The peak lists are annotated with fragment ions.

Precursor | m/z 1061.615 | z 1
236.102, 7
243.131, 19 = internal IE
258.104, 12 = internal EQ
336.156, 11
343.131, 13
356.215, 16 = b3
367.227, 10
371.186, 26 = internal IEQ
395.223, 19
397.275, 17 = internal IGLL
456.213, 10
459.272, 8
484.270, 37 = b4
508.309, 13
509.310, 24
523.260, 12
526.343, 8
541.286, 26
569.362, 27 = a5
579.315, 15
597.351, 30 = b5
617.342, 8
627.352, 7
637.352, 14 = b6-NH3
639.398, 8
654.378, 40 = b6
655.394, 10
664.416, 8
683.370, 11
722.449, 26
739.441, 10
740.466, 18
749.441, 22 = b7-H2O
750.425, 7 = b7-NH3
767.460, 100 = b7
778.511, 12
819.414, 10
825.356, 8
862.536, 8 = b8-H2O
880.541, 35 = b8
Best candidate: LIEQIGLLY (95%)
Chemical formula: C51H84N10O14
Intensity explained: 57%
Bonds covered: 6 of 8
Protein match: Ephexin-1 (NGEF, Q8N5V2)
Organism: Homo sapiens
Residues whose order the peaks leave open: L1-E3

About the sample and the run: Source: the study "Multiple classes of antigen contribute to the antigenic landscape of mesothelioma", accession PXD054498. The sample was taken from Homo sapiens. Experimental condition: material: pleural effusion cells; clinical group: epithelioid malignant pleural mesothelioma; extract: HLA class I peptides (W6/32 immunoprecipitation). Proteolytic digestion was not part of the sample preparation. Acquired on Bruker Daltonics timsTOF series.